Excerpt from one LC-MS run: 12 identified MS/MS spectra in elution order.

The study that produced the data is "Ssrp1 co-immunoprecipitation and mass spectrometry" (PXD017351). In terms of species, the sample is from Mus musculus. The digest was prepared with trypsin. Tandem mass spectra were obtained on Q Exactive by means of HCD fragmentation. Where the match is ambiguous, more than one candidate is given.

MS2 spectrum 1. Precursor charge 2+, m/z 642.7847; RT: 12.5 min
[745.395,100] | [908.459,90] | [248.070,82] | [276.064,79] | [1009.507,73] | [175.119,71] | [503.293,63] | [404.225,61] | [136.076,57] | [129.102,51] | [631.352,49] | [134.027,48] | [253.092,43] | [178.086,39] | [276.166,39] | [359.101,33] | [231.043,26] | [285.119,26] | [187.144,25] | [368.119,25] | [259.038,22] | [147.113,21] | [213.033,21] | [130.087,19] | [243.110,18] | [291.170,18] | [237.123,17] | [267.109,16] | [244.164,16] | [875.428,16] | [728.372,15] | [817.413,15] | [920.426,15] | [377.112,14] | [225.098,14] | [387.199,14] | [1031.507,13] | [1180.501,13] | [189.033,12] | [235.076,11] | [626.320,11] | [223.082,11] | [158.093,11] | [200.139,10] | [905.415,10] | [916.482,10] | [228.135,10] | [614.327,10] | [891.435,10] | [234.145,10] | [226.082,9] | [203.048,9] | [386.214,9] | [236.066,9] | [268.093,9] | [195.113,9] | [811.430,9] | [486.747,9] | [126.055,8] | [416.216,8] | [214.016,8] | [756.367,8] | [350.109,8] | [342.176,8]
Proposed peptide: NC[+58.0055]TYNQVQTR (confidence 90%)
Labelled peaks: 136.076 = imm Y; 158.093 = y1-NH3+; 175.119 = y1+; 200.139 = int QV-CO; 228.135 = int QV; 243.110 = int NQ; 248.070 = a2+; 259.038 = b2-NH3+; 276.064 = b2+; 276.166 = y2+; 342.176 = int NQV; 359.101 = b3-H2O+; 377.112 = b3+; 386.214 = y3-H2O+; 387.199 = y3-NH3+; 404.225 = y3+; 503.293 = y4+; 614.327 = y5-NH3+; 631.352 = y5+; 728.372 = y6-NH3+; 745.395 = y6+; 891.435 = y7-NH3+; 908.459 = y7+; 1009.507 = y8+

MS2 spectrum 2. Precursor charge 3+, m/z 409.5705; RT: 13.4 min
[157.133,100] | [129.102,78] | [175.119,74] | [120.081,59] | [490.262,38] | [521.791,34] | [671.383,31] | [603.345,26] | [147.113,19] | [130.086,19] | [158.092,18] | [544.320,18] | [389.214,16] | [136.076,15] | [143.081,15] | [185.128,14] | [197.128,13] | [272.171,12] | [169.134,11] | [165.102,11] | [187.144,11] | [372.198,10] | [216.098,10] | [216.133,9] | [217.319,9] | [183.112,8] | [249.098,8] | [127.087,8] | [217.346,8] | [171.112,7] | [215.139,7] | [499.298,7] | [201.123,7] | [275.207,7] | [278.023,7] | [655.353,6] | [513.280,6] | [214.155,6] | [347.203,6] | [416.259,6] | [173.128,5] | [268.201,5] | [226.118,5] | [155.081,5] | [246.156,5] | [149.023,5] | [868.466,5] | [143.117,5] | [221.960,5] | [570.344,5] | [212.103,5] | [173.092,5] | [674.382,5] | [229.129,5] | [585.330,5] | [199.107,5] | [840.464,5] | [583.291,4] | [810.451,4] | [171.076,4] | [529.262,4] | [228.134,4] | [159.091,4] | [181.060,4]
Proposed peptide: AISQRPNLTAR (confidence 99%)
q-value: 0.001
Labelled peaks: 157.133 = a2+; 158.092 = y1-NH3+; 165.102 = y3-H2O++; 175.119 = y1+; 185.128 = b2+; 229.129 = y2-NH3+; 246.156 = y2+; 347.203 = y3+; 372.198 = int SQR; 513.280 = y9-NH3++; 521.791 = y9++; 671.383 = y6+; 810.451 = y7-NH3+

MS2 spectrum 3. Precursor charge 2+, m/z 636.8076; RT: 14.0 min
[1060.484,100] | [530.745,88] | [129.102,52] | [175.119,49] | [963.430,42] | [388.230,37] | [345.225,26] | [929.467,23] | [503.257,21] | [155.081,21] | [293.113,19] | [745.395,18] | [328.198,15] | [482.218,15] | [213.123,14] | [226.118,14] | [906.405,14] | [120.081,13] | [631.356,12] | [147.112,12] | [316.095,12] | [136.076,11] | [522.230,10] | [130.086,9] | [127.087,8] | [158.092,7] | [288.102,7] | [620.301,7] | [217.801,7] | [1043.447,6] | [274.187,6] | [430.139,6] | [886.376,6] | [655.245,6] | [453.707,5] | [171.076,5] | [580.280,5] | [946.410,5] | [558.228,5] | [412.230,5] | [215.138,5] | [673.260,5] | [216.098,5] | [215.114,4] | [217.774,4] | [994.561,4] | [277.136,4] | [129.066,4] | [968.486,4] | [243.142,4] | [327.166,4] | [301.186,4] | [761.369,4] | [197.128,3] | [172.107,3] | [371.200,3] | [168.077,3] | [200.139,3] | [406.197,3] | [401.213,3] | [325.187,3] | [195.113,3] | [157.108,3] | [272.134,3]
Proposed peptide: [+42.0106]-AVPGC[+58.0055]NKDNVR (confidence 90%)
Labelled peaks: 127.087 = int PG-CO; 155.081 = int PG; 157.108 = y1-H2O+; 158.092 = y1-NH3+; 175.119 = y1+; 195.113 = b2-H2O+; 197.128 = int VP; 213.123 = b2+; 274.187 = y2+; 316.095 = int PGC[+58.0055]; 371.200 = y3-NH3+; 388.230 = y3+; 430.139 = int PGC[+58.0055]N; 453.707 = y7++; 482.218 = y8++; 503.257 = y4+; 522.230 = y9-NH3++; 530.745 = y9++; 580.280 = y10++; 631.356 = y5+; 673.260 = int PGC[+58.0055]NKD; 745.395 = y6+; 906.405 = y7+; 946.410 = y8-NH3+; 963.430 = y8+; 1043.447 = y9-NH3+; 1060.484 = y9+

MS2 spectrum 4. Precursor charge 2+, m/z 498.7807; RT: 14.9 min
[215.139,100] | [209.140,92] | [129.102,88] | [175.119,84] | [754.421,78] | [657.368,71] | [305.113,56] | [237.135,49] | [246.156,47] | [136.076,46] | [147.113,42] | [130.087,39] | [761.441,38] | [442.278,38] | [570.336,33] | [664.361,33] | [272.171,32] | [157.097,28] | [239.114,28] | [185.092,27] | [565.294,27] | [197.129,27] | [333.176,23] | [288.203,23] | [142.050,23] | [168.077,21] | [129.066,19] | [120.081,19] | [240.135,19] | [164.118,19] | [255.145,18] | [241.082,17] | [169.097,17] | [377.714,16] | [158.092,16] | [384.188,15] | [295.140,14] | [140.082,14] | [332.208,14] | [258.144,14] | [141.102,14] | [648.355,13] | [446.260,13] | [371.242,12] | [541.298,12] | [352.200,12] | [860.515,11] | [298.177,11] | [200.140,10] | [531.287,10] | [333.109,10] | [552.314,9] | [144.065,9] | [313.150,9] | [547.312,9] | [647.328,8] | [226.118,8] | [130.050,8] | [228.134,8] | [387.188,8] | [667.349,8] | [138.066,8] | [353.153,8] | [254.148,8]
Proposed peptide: EIPSQAVPR (confidence 90%)
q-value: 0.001
Labelled peaks: 158.092 = y1-NH3+; 175.119 = y1+; 215.139 = a2+; 255.145 = y2-NH3+; 272.171 = y2+; 295.140 = int PSQ-H2O; 298.177 = int IPS; 313.150 = int PSQ; 371.242 = y3+; 377.714 = y7++; 384.188 = int PSQA; 442.278 = y4+; 570.336 = y5+; 657.368 = y6+; 754.421 = y7+

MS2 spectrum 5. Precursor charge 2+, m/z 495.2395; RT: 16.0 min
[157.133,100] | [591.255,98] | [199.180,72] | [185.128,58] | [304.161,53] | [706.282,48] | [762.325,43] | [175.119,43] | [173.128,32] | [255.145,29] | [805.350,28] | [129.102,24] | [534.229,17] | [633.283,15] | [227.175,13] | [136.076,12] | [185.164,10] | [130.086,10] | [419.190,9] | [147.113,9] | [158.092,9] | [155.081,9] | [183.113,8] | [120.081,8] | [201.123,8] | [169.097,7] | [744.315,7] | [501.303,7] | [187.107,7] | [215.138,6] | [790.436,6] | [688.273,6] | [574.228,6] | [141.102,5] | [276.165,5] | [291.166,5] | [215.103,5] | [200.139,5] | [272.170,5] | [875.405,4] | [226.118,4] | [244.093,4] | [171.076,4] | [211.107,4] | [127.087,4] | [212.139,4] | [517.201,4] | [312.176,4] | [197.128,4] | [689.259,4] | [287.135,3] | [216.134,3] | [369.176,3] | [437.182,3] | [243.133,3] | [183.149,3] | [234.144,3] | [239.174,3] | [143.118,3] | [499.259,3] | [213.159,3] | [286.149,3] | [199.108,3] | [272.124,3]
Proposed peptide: ALVDGPC[+58.0055]TR (confidence 90%)
Labelled peaks: 127.087 = int GP-CO; 155.081 = int GP; 157.133 = a2+; 158.092 = y1-NH3+; 175.119 = y1+; 185.128 = b2+; 185.164 = int LV-CO; 187.107 = int VD-CO; 213.159 = int LV; 215.103 = int VD; 272.124 = int VDG; 276.165 = y2+; 369.176 = int VDGP; 437.182 = y3+; 534.229 = y4+; 574.228 = y5-NH3+; 591.255 = y5+; 688.273 = y6-H2O+; 689.259 = y6-NH3+; 706.282 = y6+; 805.350 = y7+

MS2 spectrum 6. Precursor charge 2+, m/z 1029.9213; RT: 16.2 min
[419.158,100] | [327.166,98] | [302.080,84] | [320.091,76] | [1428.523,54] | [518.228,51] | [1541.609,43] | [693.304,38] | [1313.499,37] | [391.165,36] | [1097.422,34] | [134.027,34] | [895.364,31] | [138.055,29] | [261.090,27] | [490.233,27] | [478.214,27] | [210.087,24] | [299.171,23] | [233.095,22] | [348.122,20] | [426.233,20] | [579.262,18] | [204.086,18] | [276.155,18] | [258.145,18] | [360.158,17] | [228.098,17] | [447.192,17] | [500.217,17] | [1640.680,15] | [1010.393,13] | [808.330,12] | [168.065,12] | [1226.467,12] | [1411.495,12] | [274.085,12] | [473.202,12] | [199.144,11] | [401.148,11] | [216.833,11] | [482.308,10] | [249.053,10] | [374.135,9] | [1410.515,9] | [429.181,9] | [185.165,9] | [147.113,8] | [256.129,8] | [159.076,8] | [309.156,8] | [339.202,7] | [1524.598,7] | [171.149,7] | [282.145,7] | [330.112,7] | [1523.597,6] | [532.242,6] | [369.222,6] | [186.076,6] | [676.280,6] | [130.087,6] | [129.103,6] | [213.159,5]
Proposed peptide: ASC[+58.0055]VVIDSESDSDNTSDEK (confidence 90%)
Labelled peaks: 129.103 = y1-H2O+; 130.087 = y1-NH3+; 147.113 = y1+; 159.076 = b2+; 171.149 = int VV-CO; 185.165 = int VI-CO; 199.144 = int VV; 213.159 = int VI; 233.095 = int C[+58.0055]V-CO; 249.053 = int SC[+58.0055]; 258.145 = y2-H2O+; 261.090 = int C[+58.0055]V; 276.155 = y2+; 302.080 = b3-H2O+; 320.091 = b3+; 330.112 = int SC[+58.0055]V-H2O; 348.122 = int SC[+58.0055]V; 360.158 = int C[+58.0055]VV; 391.165 = a4+; 401.148 = b4-H2O+; 419.158 = b4+; 447.192 = int SC[+58.0055]VV; 478.214 = y4+; 490.233 = a5+; 500.217 = b5-H2O+; 518.228 = b5+; 579.262 = y5+; 676.280 = y6-NH3+; 693.304 = y6+; 808.330 = y7+; 895.364 = y8+; 1010.393 = y9+; 1097.422 = y10+; 1226.467 = y11+; 1313.499 = y12+; 1410.515 = y13-H2O+; 1411.495 = y13-NH3+; 1428.523 = y13+; 1523.597 = y14-H2O+; 1524.598 = y14-H2O+ M+1; 1541.609 = y14+; 1640.680 = y15+

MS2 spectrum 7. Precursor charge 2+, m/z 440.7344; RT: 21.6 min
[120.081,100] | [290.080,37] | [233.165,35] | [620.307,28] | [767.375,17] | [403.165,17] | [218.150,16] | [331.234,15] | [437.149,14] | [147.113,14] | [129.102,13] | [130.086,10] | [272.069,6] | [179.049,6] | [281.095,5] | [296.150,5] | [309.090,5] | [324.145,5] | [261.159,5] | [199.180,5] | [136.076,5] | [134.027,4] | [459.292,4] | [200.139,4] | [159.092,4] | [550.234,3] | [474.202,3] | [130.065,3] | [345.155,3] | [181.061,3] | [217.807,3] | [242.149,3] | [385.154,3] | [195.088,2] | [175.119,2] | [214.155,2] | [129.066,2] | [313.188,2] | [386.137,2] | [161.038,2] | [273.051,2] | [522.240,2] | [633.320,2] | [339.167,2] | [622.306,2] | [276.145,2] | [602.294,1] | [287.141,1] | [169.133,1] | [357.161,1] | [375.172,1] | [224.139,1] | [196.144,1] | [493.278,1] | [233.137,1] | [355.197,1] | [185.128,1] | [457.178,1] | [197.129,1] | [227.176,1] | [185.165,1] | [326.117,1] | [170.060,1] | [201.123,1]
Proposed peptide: LFC[+58.0055]QLAK (confidence 90%)
Labelled peaks: 120.081 = imm F; 129.102 = y1-H2O+; 130.086 = y1-NH3+; 147.113 = y1+; 185.128 = int LA; 200.139 = y2-H2O+; 201.123 = y2-NH3+; 214.155 = int QL-CO; 218.150 = y2+; 233.165 = a2+; 242.149 = int QL; 261.159 = b2+; 281.095 = int FC[+58.0055]-CO; 290.080 = int C[+58.0055]Q; 309.090 = int FC[+58.0055]; 313.188 = int QLA; 331.234 = y3+; 403.165 = int C[+58.0055]QL; 437.149 = int FC[+58.0055]Q; 459.292 = y4+; 474.202 = int C[+58.0055]QLA; 522.240 = a4+; 550.234 = b4+; 620.307 = y5+; 767.375 = y6+

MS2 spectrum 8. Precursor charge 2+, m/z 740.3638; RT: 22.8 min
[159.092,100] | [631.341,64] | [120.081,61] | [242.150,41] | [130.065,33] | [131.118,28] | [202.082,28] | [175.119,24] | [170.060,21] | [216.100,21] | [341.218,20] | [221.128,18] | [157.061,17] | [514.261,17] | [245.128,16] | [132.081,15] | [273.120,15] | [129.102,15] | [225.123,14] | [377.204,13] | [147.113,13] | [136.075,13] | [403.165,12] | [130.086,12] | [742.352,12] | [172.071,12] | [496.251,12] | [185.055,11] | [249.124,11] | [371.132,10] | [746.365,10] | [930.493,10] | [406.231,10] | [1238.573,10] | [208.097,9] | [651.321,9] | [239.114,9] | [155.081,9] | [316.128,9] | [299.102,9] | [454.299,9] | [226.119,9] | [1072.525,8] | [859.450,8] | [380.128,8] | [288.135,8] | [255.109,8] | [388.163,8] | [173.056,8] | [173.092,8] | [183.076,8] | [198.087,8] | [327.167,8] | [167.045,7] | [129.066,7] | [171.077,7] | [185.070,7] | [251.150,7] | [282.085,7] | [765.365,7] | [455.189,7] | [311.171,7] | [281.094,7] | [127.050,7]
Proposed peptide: LQC[+58.0055]FALDPQTSAK (confidence 90%)
Labelled peaks: 120.081 = imm F; 129.102 = y1-H2O+; 130.086 = y1-NH3+; 147.113 = y1+; 225.123 = b2-NH3+; 242.150 = b2+; 327.167 = int PQT; 380.128 = int C[+58.0055]FA; 403.165 = b3+; 406.231 = y4+; 631.341 = y6+; 746.365 = y7+; 859.450 = y8+; 930.493 = y9+; 1238.573 = y11+

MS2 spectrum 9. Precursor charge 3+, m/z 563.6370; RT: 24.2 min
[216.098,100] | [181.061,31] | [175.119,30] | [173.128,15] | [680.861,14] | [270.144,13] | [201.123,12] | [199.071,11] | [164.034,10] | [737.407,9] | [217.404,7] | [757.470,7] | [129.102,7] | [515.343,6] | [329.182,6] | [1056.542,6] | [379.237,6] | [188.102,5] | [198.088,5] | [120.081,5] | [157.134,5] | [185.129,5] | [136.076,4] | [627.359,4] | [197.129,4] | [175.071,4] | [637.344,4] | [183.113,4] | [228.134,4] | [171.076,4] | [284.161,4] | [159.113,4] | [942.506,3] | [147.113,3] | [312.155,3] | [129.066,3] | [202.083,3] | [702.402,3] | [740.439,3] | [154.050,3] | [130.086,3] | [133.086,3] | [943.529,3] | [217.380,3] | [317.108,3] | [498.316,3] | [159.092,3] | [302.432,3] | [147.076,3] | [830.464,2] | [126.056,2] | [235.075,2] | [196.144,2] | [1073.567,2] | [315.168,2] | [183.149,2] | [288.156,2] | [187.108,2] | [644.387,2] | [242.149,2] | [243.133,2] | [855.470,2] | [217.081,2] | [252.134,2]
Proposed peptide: SQISSINSDIEALRR (confidence 99%)
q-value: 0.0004
Labelled peaks: 147.076 = int SS-CO; 157.134 = int AL-CO; 173.128 = int IS-CO; 175.071 = int SS; 175.119 = y1+; 183.113 = int IS-H2O; 185.129 = int AL; 188.102 = a2+; 198.088 = b2-H2O+; 199.071 = b2-NH3+; 201.123 = int IS; 202.083 = int NS; 216.098 = b2+; 228.134 = int IN; 242.149 = int QI; 243.133 = int IE; 270.144 = int ISS-H2O; 288.156 = int ISS; 312.155 = b3-NH3+; 315.168 = int SIN; 317.108 = int NSD; 329.182 = b3+; 379.237 = y6++; 498.316 = y4-NH3+; 515.343 = y4+; 627.359 = y5-NH3+; 637.344 = y11++; 644.387 = y5+; 680.861 = y12++; 737.407 = y13++; 740.439 = y6-NH3+; 757.470 = y6+; 855.470 = y7-NH3+; 942.506 = y8-NH3+; 1056.542 = y9-NH3+; 1073.567 = y9+

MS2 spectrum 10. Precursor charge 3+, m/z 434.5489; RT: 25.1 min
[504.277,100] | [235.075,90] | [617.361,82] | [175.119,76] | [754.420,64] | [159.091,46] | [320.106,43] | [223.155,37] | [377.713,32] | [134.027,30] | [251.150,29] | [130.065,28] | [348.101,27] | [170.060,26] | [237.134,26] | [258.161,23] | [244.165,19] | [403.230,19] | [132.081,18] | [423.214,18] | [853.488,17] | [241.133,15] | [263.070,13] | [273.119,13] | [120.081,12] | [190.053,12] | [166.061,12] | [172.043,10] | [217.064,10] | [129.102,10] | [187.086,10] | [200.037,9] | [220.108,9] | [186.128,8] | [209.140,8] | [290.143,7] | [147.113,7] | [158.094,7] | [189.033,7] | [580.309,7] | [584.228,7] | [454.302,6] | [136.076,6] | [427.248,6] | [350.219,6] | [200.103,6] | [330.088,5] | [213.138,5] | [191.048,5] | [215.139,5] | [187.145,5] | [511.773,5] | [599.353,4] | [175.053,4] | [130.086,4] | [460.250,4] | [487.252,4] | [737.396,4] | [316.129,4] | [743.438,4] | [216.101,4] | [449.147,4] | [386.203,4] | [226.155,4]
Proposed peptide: TC[+58.0055]WVHITLDR (confidence 90%)
Labelled peaks: 158.094 = y1-NH3+; 159.091 = imm W; 175.119 = y1+; 187.145 = int IT-CO; 209.140 = int VH-CO; 215.139 = int IT; 223.155 = int HI-CO; 235.075 = a2+; 237.134 = int VH; 251.150 = int HI; 263.070 = b2+; 273.119 = y2-NH3+; 290.143 = y2+; 320.106 = int C[+58.0055]W-CO; 348.101 = int C[+58.0055]W; 350.219 = int VHI; 377.713 = y6++; 386.203 = y3-NH3+; 403.230 = y3+; 423.214 = int WVH; 427.248 = y7++; 449.147 = b3+; 487.252 = y4-NH3+; 504.277 = y4+; 511.773 = y8-NH3++; 584.228 = int C[+58.0055]WVH; 599.353 = y5-H2O+; 617.361 = y5+; 737.396 = y6-NH3+; 754.420 = y6+; 853.488 = y7+

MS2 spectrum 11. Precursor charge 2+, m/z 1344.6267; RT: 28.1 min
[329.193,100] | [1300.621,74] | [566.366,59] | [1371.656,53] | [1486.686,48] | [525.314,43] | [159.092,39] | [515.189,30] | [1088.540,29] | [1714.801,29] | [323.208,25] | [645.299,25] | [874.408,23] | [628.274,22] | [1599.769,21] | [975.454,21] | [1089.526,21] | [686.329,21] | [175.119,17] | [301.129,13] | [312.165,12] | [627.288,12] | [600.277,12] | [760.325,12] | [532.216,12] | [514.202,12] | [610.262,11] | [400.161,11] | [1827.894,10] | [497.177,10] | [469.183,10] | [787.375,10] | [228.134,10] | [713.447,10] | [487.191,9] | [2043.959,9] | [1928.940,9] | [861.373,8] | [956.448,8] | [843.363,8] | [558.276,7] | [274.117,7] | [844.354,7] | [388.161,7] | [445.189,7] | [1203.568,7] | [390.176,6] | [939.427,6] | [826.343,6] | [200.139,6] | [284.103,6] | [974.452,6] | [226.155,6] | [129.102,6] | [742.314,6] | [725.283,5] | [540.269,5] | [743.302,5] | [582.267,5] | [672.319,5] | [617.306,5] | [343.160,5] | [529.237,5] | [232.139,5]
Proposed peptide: SGSWNLDTLDIDAPDLTSTC[+58.0055]PVPGR (confidence 90%)
Labelled peaks: 159.092 = imm W; 175.119 = y1+; 200.139 = int NL-CO; 228.134 = int NL; 232.139 = y2+; 274.117 = int SW; 301.129 = int WN; 312.165 = y3-NH3+; 329.193 = y3+; 343.160 = int NLD; 388.161 = int SWN; 400.161 = b4-H2O+; 445.189 = int DTLD; 514.202 = b5-H2O+; 515.189 = b5-NH3+; 525.314 = y5+; 529.237 = int WNLD; 532.216 = b5+; 617.306 = a6+; 627.288 = b6-H2O+; 628.274 = b6-NH3+; 645.299 = b6+; 686.329 = y6+; 742.314 = b7-H2O+; 743.302 = b7-NH3+; 760.325 = b7+; 787.375 = y7+; 843.363 = b8-H2O+; 844.354 = b8-NH3+; 861.373 = b8+; 874.408 = y8+; 956.448 = b9-H2O+; 974.452 = b9+; 975.454 = y9+; 1088.540 = y10+; 1203.568 = y11+; 1300.621 = y12+; 1371.656 = y13+; 1486.686 = y14+; 1599.769 = y15+; 1714.801 = y16+; 1827.894 = y17+; 1928.940 = y18+; 2043.959 = y19+

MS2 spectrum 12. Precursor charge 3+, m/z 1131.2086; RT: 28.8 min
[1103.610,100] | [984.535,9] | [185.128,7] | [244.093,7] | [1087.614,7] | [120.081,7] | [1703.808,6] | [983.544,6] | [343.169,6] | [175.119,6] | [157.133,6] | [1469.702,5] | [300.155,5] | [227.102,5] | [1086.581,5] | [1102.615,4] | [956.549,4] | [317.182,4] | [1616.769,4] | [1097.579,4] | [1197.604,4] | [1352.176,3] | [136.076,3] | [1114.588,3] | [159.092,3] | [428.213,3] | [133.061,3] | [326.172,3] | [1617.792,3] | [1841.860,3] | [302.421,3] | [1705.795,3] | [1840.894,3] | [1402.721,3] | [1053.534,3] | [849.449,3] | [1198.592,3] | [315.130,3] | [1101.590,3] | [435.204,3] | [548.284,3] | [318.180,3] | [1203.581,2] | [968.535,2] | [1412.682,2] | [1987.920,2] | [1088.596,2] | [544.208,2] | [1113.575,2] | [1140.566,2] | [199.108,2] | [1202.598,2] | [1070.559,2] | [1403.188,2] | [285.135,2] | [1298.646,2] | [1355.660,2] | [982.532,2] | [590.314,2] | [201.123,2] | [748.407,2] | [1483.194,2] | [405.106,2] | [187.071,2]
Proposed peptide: LADQC[+58.0055]TGLQGFLVFHSFGGGTGSGFTSLLMER (confidence 90%)
Labelled peaks: 120.081 = imm F; 157.133 = a2+; 175.119 = y1+; 185.128 = b2+; 300.155 = b3+; 315.130 = int ADQ; 318.180 = int GFL; 405.106 = int DQC[+58.0055]; 428.213 = b4+; 435.204 = y3+; 548.284 = y4+; 748.407 = y6+; 849.449 = y7+; 1053.534 = y9+; 1140.566 = y10+; 1197.604 = y11+; 1202.598 = y23++; 1298.646 = y12+; 1355.660 = y13+; 1412.682 = y14+; 1469.702 = y15+; 1616.769 = y16+; 1703.808 = y17+; 1840.894 = y18+; 1987.920 = y19+